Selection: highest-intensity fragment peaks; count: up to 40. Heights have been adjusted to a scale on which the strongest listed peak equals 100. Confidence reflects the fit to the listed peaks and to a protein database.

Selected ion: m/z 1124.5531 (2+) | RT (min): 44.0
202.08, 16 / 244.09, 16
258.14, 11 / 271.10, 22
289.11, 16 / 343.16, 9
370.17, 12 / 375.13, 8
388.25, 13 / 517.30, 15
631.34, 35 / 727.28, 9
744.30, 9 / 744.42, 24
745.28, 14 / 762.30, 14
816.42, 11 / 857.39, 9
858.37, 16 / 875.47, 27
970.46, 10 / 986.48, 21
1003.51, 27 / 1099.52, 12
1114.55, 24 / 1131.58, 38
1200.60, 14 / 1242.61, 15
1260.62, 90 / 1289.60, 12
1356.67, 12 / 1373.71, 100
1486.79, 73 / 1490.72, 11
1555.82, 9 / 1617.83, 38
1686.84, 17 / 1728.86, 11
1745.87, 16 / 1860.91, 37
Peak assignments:
m/z 388.25: y3 +LQK
m/z 517.30: y4 +E
m/z 631.34: y5 +N
m/z 744.42: y6 +L
m/z 1003.51: y8 +QM
m/z 1131.58: y9 +Q
m/z 1260.62: y10 +E
m/z 1373.71: y11 +L
m/z 1486.79: y12 +L
m/z 1617.83: y13 +M
m/z 1745.87: y14 +Q
m/z 1860.91: y15 +D
m/z 202.08: b2 +SN
m/z 289.11: b3 +S
m/z 762.30: b7
m/z 258.14: y2-17
m/z 1114.55: y9-17
m/z 1242.61: y10-18
m/z 1356.67: y11-17
m/z 1728.86: y14-17
m/z 271.10: b3-18
m/z 370.17: b4-18
m/z 744.30: b7-18
m/z 745.28: b7-17
m/z 857.39: b8-18
m/z 858.37: b8-17
m/z 970.46: b9-18
m/z 244.09: internal DQ
m/z 343.16: internal VDQ
m/z 375.13: internal DQM
Best hit: SNSVDQMLLEQQMLNELQK (99%)
Modifications: none; Precursor error: +1.8 ppm; Share of listed intensity explained: 84%; Residues the ladder does not order: S1-N2, Q12-M13, L17-K19

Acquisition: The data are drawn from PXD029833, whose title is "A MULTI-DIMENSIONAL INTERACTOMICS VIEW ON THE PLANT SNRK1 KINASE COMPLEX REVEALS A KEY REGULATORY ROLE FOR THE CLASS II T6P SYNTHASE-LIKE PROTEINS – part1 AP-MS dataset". Organism: Arabidopsis thaliana. The peptides come from proteins digested with trypsin.